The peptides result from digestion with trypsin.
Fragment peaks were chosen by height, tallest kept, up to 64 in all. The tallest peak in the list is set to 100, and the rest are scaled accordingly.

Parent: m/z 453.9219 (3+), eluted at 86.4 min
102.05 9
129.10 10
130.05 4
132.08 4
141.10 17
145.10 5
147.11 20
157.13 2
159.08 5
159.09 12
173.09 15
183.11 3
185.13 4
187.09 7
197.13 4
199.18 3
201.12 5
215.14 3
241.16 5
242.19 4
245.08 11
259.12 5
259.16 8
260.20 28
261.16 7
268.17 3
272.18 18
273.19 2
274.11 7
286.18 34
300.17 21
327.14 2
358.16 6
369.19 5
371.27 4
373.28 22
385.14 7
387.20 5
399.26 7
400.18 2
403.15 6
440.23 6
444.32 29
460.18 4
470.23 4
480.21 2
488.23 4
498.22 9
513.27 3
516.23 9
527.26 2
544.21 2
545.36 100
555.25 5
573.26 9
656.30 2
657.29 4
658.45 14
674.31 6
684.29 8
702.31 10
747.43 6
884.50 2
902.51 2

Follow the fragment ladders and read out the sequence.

The neutral mass is 1358.744 Da for the 3+ precursor at m/z 453.9219.

With water plus a proton (19.018) as the starting point, the y ladder from the C-terminus reads:
y1 147.11: +128.09 = K
y2 260.20: +113.09 = L/I
y3 373.28: +113.08 = L/I
y4 444.32: +71.04 = A
y5 545.36: +101.04 = T
y6 658.45: +113.09 = L/I
y8 902.51: +244.06 = a gap (could be D + E, in either order)
From the last y ion up to MH+: 457.24 = a stretch that the mass alone does not identify

Starting from a proton (1.007), the b series reads from the N-terminus:
b2 300.17: +299.16 = a gap (could be L/I + W, in either order)
b3 387.20: +87.03 = S
b ion 573.26: +186.06 = a gap (could be W, or A + D, or E + G, in either order)
b ion 702.31: +129.05 = E

b 387.20 plus y 902.51 differs from the neutral mass plus two protons by 71.05 = A
b 573.26 plus y 902.51 differs from the neutral mass plus two protons by 115.01 = D

Combined: [299.16]SADELTALLK. These steps give only the mass of each gap. I and L are not distinguished.

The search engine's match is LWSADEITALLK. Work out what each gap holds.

LW weighs 299.163, for the gap of 299.16.
Calculated mass 1358.745 Da; observed 1358.744 Da.

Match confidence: 99%
What each peak is:
- 147.11: y1
- 260.20: y2
- 373.28: y3
- 444.32: y4
- 545.36: y5
- 273.19: y5++
- 658.45: y6
- 902.51: y8
- 300.17: b2
- 387.20: b3
- 573.26: b5
- 702.31: b6
- 129.10: y1-H2O
- 242.19: y2-H2O
- 884.50: y8-H2O
- 369.19: b3-H2O
- 440.23: b4-H2O
- 555.25: b5-H2O
- 684.29: b6-H2O
- 272.18: a2
- 674.31: a6
- 145.10: internal TA-CO
- 157.13: internal AL-CO
- 159.08: internal SA
- 173.09: internal TA
- 185.13: internal AL
- 197.13: internal IT-H2O
- 215.14: internal IT
- 245.08: internal DE
- 268.17: internal ITA-H2O
- 286.18: internal ITA
- 358.16: internal DEI
- 399.26: internal ITAL
- 403.15: internal SADE
- 460.18: internal WSAD
- 159.09: immonium W